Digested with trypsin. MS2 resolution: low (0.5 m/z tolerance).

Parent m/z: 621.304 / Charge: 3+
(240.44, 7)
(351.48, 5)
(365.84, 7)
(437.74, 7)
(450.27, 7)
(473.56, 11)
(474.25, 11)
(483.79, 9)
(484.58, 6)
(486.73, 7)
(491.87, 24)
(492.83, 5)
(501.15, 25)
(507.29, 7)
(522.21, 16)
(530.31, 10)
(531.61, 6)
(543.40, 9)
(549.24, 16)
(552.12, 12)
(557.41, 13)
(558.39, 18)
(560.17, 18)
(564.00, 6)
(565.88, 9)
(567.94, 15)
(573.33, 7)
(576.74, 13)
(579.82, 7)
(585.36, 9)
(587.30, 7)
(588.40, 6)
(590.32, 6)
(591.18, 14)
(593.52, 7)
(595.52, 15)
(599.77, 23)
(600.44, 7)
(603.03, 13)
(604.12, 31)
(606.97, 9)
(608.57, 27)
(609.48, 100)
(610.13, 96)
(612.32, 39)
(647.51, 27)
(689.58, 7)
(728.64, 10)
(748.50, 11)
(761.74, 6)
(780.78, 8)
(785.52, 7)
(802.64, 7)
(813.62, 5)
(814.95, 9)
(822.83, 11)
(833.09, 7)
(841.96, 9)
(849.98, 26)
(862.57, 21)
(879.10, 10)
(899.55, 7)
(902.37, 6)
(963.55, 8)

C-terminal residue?
It is lysine (K).

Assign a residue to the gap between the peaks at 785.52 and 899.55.
The gap comes to 114.03. The residue that fits is asparagine (N), residue mass 114.04.

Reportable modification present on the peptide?
No modification to report.

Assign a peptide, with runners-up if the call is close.
  VRQTDGAGNTNTSNDIAK (99%)

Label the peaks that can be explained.
608.57 [b12²⁺]; 647.51 [y6]; 501.15 [b10²⁺]; 491.87 [b10-H2O²⁺]; 862.57 [y8]; 560.17 [y5]; 567.94 [y11²⁺]; 748.50 [y7]; 728.64 [b7]; 543.40 [y5-NH3]; 963.55 [y9]; 450.27 [b9²⁺]; 600.44 [b5]; 785.52 [b8]; 899.55 [b9]; 689.58 [y14²⁺]